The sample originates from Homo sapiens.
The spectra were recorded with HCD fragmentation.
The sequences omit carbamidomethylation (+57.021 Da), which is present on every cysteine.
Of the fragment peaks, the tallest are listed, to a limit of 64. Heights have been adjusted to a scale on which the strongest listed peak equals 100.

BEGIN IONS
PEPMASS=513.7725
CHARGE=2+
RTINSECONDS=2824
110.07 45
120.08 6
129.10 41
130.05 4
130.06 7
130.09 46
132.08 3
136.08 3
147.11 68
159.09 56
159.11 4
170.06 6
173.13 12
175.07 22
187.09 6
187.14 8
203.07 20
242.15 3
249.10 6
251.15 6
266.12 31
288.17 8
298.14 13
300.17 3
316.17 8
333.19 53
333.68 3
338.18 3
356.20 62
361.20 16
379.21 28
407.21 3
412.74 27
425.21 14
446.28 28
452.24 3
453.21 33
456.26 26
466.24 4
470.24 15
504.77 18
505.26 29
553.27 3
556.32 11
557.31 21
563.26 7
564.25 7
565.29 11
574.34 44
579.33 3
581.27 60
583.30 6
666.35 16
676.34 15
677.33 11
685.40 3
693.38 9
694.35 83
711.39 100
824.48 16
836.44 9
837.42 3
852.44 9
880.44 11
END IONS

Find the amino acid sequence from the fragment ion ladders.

Given a precursor m/z of 513.7725 and a charge of 2+, the neutral mass equals 1025.530 Da.

y-ion series, C-terminus onward, starting at 19.018 (water plus a proton):
y1 147.11: +128.09 = K
y2 333.19: +186.08 = W
y3 446.28: +113.09 = L/I
y4 574.34: +128.06 = Q
y5 711.39: +137.05 = H
y6 824.48: +113.09 = L/I
Last y -> MH+ (whole peptide): 202.06 = possibly A + M, or D + S

In the b series, reading runs from the N-terminus and begins at a proton (1.007):
b2 203.07: +202.06 = possibly A + M, or D + S
b4 453.21: +250.14 = possibly H + L/I
b5 581.27: +128.06 = Q
b6 694.35: +113.08 = L/I
b7 880.44: +186.09 = W
From the last b ion to the whole peptide (MH+ - H2O): 128.09 = K

What the steps support is [gap 202.06]LHQLWK; they leave the rest open. Each L may be isoleucine.

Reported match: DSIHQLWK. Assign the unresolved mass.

202.06 Da is DS, whose residues add up to 202.059.
The peptide's calculated mass is 1025.529 Da.

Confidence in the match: confident, 99%
Assignments:
711.39 → y5+
694.35 → b6+
147.11 → y1+
356.20 → y5++
581.27 → b5+
159.09 → immonium W
333.19 → y2+
130.09 → y1-NH3+
110.07 → immonium H
574.34 → y4+
129.10 → y1-H2O+
453.21 → b4+
266.12 → int. HQ
505.26 → parent-NH3++
446.28 → y3+
379.21 → int. IHQ
412.74 → y6++
456.26 → y7++
175.07 → a2+
557.31 → y4-NH3+
203.07 → b2+
504.77 → parent-H2O++
824.48 → y6+
676.34 → b6-H2O+
425.21 → a4+
298.14 → b3-H2O+
556.32 → y4-H2O+
880.44 → b7+
677.33 → b6-NH3+
565.29 → int. HQLW
852.44 → a7+
316.17 → y2-NH3+
563.26 → b5-H2O+
564.25 → b5-NH3+
251.15 → int. IH
466.24 → int. SIHQ
338.18 → int. SIH
300.17 → int. LW
242.15 → int. QL
553.27 → a5+